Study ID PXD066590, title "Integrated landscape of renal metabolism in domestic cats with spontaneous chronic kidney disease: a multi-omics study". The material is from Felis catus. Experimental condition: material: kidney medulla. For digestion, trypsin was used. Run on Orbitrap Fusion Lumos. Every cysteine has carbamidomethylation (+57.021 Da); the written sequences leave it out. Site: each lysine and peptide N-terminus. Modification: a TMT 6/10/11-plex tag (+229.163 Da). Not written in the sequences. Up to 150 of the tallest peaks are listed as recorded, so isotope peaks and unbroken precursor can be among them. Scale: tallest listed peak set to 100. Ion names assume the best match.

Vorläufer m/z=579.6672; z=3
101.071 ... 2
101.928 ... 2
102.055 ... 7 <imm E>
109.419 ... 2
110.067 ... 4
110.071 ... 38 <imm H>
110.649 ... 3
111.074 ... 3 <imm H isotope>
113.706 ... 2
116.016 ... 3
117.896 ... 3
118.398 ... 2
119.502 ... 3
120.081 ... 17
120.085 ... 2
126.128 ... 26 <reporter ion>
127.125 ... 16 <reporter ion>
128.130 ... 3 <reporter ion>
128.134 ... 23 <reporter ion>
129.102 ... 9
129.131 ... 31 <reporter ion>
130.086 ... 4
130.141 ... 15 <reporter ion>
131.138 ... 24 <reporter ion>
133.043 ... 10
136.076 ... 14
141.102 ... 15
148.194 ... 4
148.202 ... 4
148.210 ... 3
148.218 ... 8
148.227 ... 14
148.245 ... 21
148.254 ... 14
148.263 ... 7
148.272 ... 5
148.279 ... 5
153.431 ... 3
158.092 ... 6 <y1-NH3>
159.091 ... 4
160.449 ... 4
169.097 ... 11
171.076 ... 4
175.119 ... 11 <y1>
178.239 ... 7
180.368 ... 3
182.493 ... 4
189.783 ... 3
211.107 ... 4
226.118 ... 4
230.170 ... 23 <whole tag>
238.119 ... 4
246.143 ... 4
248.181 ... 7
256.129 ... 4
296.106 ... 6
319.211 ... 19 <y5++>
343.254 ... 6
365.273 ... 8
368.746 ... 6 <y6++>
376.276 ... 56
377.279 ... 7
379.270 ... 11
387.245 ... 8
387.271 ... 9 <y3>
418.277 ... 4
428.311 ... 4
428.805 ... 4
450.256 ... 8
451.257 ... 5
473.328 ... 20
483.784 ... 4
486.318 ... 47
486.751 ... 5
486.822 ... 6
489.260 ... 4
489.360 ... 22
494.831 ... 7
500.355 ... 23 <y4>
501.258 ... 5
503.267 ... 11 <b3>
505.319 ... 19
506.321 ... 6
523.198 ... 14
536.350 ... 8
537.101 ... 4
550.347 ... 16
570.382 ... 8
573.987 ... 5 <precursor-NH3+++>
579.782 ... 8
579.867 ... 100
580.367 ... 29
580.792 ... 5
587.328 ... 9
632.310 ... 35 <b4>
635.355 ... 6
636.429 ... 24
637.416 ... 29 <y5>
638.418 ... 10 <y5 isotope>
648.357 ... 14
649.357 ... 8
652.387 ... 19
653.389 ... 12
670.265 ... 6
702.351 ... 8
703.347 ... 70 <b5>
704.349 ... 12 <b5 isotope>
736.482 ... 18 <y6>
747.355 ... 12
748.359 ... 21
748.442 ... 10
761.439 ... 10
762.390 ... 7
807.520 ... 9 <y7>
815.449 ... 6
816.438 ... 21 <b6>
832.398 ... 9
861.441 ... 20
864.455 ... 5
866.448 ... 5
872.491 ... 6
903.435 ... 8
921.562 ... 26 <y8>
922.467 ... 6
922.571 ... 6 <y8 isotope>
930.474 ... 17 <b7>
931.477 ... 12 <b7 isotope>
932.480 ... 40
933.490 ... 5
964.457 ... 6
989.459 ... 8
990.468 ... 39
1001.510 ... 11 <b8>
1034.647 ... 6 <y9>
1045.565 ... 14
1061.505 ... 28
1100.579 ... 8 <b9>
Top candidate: SADEAINAVHLVLR [very high, 99%]
Calculated monoisotopic mass: 1735.9784 Da
Error: +0.8 ppm
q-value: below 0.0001
Protein: Ring finger protein 213 (RNF213, A0ABI7Z923)
Position in protein: 4700-4713
Species: Felis catus
Observed mass: 1735.980 Da